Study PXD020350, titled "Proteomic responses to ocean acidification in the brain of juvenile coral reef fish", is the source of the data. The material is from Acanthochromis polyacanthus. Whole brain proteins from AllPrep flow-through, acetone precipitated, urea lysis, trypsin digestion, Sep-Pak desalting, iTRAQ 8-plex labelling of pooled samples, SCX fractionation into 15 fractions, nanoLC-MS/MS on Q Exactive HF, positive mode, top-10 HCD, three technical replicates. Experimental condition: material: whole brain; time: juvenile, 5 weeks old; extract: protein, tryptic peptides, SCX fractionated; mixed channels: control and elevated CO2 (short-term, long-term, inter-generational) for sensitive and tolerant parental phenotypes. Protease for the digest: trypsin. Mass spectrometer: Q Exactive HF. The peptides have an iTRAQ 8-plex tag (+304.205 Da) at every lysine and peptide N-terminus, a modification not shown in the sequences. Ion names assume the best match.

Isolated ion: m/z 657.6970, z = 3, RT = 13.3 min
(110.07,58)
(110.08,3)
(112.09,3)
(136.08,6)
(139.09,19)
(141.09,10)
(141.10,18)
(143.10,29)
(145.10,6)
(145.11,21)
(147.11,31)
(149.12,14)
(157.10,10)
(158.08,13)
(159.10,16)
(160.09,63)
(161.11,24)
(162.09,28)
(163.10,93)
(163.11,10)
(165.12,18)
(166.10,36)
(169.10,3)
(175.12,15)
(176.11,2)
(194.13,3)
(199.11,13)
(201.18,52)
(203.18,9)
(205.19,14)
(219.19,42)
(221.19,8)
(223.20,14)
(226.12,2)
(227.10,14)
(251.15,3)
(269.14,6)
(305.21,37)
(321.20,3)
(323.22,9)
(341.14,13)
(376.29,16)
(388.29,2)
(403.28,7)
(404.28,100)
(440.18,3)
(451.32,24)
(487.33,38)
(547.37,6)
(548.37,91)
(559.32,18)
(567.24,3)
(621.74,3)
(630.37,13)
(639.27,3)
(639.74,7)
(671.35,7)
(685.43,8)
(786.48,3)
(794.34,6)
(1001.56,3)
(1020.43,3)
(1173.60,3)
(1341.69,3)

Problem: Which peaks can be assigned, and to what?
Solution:
  404.28 b1
  548.37 y2
  110.07 H immonium
  305.21 whole tag
  451.32 y1
  376.29 a1
  630.37 b3
  341.14 int. PAGD
  685.43 y3
  671.35 y11(2+)
  1341.69 y11
  786.48 y4
  1173.60 y9
  1001.56 y7
  226.12 int. PAG

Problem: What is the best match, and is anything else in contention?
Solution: VPEPAGDGSATHPK
How sure: 99%
Other possibilities: none close

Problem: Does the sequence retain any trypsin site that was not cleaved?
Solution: Missed sites: 0.

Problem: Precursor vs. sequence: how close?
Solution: Computed m/z 657.6967, giving +0.5 ppm error.